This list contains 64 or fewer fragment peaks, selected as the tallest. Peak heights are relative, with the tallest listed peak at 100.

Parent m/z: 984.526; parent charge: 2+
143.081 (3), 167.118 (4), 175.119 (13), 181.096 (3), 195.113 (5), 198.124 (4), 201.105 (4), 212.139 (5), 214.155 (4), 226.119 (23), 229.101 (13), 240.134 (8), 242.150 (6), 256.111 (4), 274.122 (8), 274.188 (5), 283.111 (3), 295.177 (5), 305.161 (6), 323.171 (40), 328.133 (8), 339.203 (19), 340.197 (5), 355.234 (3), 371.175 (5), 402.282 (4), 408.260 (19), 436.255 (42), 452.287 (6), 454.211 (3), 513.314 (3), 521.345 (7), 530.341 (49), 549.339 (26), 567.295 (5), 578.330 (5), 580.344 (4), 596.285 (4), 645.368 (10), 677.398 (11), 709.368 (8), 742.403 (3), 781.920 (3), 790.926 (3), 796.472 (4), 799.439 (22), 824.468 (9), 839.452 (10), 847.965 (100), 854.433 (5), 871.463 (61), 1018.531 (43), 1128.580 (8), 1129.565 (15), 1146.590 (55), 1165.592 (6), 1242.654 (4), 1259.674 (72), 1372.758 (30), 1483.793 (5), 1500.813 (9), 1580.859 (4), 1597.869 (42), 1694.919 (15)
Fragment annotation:
ion	m/z
b2	143.08
int PP-CO	167.12
y1	175.12
int PP	195.11
int PQ-CO	198.12
int MP-CO	201.11
int QI-CO	214.16
int PQ	226.12
int MP	229.10
int QI	242.15
b3-H2O	256.11
b3	274.12
y2	274.19
int PPQ	323.17
int PQI	339.20
int QII	355.23
b4	371.18
y3	402.28
int PPQI	436.26
int PQII	452.29
int MPPQ	454.21
y4-NH3	513.31
y4	530.34
int PPQII	549.34
int PQIIQ	580.34
b6	596.29
y5	645.37
int PPQIIQ	677.40
b7	709.37
y12-NH3^2	742.40
y13-NH3^2	790.93
y13^2	799.44
y14-NH3^2	839.45
y14^2	847.97
y7-NH3	854.43
y7	871.46
y8	1018.53
y9-H2O	1128.58
y9-NH3	1129.57
y9	1146.59
y10-NH3	1242.65
y10	1259.67
y11	1372.76
y12-NH3	1483.79
y12	1500.81
y13	1597.87
y14	1694.92
Best match: AAMPPQIIQFPEDQKVR (0.99)
Modifications: none
Calculated mass: 1967.0299 Da
Bond coverage: 14 of 16
Protein: Myosin light chain kinase, smooth muscle (MYLK, Q15746)
Position in protein: 1234-1250
Taxon: Homo sapiens
Precursor neutral mass: 1967.037 Da

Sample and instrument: The sample was taken from Homo sapiens. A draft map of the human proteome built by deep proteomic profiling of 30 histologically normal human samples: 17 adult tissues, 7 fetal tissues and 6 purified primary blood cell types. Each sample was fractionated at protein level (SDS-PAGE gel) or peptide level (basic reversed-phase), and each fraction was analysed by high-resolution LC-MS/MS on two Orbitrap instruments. The digest was prepared with trypsin. Method used for fragmentation: HCD.